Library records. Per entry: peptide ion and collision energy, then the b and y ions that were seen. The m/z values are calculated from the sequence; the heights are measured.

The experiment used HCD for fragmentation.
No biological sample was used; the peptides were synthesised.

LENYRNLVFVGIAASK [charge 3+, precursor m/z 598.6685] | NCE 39
```text
'147.113': 35 <y1>
'234.145': 64 <y2>
'243.134': 30 <b2>
'245.155': 2 <y5++>
'305.182': 47 <y3>
'357.177': 7 <b3>
'376.219': 65 <y4>
'395.696': 11 <b6++>
'452.238': 9 <b7++>
'489.303': 14 <y5>
'546.325': 100 <y6>
'645.393': 36 <y7>
'676.341': 17 <b5>
'719.414': 5 <y13++>
'776.436': 7 <y14++>
'790.384': 89 <b6>
'792.461': 54 <y8>
'840.957': 3 <y15++>
'891.530': 4 <y9>
'903.468': 66 <b7>
'1002.537': 41 <b8>
'1149.605': 16 <b9>
```

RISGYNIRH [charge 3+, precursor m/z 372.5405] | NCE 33
```text
'156.077': 38 <y1>
'213.135': 2 <y3++>
'270.156': 2 <y4++>
'270.192': 12 <b2>
'312.178': 17 <y2>
'357.224': 12 <b3>
'414.246': 100 <b4>
'425.262': 21 <y3>
'480.772': 3 <b8++>
'539.305': 33 <y4>
'577.309': 23 <b5>
'691.352': 11 <b6>
'702.368': 3 <y5>
'759.390': 2 <y6>
'804.436': 3 <b7>
'846.422': 1 <y7>
```

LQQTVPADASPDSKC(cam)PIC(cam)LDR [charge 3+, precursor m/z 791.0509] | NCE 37
```text
'175.119': 52 <y1>
'202.119': 8 <y3++>
'242.150': 91 <b2>
'290.146': 8 <y2>
'370.208': 17 <b3>
'387.202': 4 <y6++>
'403.230': 10 <y3>
'467.218': 4 <y7++>
'471.256': 8 <b4>
'563.261': 24 <y4>
'574.781': 10 <y9++>
'632.295': 4 <y10++>
'676.345': 5 <y5>
'680.821': 31 <y11++>
'724.337': 17 <y12++>
'759.856': 13 <y13++>
'773.397': 100 <y6>
'817.369': 13 <y14++>
'852.888': 9 <y15++>
'901.414': 60 <y16++>
'933.428': 63 <y7>
'950.948': 5 <y17++>
'1061.523': 15 <y8>
'1148.555': 52 <y9>
'1263.582': 11 <y10>
'1360.635': 87 <y11>
'1447.667': 21 <y12>
'1518.704': 11 <y13>
'1633.731': 6 <y14>
'1704.768': 4 <y15>
'1801.821': 16 <y16>
```

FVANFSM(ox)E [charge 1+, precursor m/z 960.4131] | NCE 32
```text
'247.144': 75 <b2>
'295.096': 100 <y2>
'318.181': 34 <b3>
'382.128': 93 <y3>
'432.224': 47 <b4>
'529.196': 31 <y4>
'579.293': 40 <b5>
'643.239': 13 <y5>
'714.276': 14 <y6>
```

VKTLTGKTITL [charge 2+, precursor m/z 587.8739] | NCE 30
```text
'132.102': 22 <y1>
'228.171': 100 <b2>
'233.150': 70 <y2>
'329.218': 38 <b3>
'442.302': 10 <b4>
'471.803': 10 <b9++>
'522.327': 20 <b10++>
'538.340': 50 <y10++>
'543.350': 10 <b5>
'575.376': 5 <y5>
'632.398': 30 <y6>
'728.466': 8 <b7>
'733.445': 43 <y7>
'829.514': 8 <b8>
'846.529': 30 <y8>
'942.598': 25 <b9>
'947.577': 100 <y9>
'1043.646': 2 <b10>
```